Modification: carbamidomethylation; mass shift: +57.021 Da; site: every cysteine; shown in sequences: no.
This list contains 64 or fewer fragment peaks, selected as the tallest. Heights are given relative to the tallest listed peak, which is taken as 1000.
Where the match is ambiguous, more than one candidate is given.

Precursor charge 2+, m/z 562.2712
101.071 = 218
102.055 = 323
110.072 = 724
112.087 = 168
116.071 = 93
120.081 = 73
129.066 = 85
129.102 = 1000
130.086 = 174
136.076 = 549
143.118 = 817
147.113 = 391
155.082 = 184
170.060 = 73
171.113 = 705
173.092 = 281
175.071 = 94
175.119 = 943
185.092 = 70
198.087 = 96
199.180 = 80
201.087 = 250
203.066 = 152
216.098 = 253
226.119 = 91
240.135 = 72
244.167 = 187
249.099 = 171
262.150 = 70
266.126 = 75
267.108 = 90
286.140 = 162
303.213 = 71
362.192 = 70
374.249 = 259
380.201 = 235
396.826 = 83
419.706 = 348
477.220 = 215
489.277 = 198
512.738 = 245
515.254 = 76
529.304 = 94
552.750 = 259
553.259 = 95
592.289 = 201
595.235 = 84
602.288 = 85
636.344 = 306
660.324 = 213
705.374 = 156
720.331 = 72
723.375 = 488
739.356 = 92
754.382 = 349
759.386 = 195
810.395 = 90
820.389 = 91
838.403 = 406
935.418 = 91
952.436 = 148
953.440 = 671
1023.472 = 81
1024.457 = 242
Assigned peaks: y1 at 175.119, y2 at 303.213, y3 at 374.249, y4 at 489.277, y5 at 636.344, y6 at 723.375, y6++ at 362.192, y7 at 838.403, y7++ at 419.706, y8 at 953.440, y8++ at 477.220, y9 at 1024.457, y9++ at 512.738, b2 at 171.113, b3 at 286.140, y6-H2O at 705.374, y7-H2O at 820.389, y8-H2O at 935.418, a2 at 143.118, precursor-H2O++ at 553.259, internal N[+0.9840]S-CO at 175.071, internal N[+0.9840]S at 203.066, imm R-NH3 at 112.087, imm F at 120.081
Interpretation: VADN[+0.9840]SFDAKR
Estimated confidence: near certain, 99%
Other possibilities: none
PTMs: deamidation on N4; Chemical formula: C47H74N14O18; Monoisotopic mass: 1122.5306 Da; Precursor error: -2.4 ppm; Bonds covered: 9 of 9; Protein: Nucleolar and coiled-body phosphoprotein 1 (NOLC1, Q14978); Location: 639-648; Precursor neutral mass: 1122.528 Da; Order taken from the database: none

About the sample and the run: Organism(s): Homo sapiens. Enzyme used for proteolysis: trypsin. Method used for fragmentation: HCD.